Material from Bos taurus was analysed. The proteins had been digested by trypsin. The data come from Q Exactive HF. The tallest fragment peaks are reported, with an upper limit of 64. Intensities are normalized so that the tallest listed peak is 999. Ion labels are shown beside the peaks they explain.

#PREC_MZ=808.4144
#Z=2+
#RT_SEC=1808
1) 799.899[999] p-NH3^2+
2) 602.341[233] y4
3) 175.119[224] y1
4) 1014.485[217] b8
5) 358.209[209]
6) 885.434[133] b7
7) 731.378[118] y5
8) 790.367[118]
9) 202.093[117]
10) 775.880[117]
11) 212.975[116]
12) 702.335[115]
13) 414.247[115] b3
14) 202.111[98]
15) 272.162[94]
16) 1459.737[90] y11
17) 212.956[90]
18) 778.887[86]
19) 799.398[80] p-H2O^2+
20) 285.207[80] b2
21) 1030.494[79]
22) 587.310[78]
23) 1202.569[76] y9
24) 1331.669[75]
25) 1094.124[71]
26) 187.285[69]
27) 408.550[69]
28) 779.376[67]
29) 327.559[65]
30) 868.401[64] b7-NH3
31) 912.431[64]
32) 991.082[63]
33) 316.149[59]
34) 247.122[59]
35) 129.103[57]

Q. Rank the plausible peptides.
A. RKENEVEEWQLR
Match confidence: 99%

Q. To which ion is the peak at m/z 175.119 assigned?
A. The ion y1 gives the peak at m/z 175.119; it corresponds to the last residue (R), charge 1+.